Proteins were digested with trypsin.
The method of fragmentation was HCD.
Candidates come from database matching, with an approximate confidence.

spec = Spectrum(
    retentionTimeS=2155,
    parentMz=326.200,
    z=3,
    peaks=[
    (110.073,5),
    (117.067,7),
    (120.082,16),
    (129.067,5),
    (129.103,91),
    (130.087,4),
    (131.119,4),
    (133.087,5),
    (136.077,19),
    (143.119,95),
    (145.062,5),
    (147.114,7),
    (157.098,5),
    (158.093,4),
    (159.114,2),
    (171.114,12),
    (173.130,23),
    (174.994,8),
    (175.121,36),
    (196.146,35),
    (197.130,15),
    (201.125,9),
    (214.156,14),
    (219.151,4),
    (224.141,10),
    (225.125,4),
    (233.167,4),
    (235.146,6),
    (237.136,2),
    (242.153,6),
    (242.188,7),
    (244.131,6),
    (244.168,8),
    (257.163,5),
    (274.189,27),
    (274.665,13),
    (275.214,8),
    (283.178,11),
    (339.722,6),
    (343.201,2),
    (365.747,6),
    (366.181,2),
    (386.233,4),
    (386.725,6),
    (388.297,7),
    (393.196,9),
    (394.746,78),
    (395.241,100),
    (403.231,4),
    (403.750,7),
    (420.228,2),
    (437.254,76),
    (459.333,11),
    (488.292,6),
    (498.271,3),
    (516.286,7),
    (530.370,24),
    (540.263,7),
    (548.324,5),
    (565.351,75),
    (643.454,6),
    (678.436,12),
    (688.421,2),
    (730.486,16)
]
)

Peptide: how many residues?
It contains 8 residues.

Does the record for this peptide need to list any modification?
None.

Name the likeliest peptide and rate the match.
GLQIKYVR
Match probability: 0.90

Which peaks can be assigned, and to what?
ion	m/z
y1	175.121
y2	274.189
y3	437.254
y4	565.351
y4^2	283.178
y5	678.436
y5^2	339.722
y6^2	403.750
b2	171.114
y1-NH3	158.093
y2-NH3	257.163
y3-NH3	420.228
y4-NH3	548.324
y4-NH3^2	274.665
y6-NH3^2	395.241
a2	143.119
int. LQ-CO	214.156
int. LQ	242.153
int. IK	242.188
imm(Y)	136.077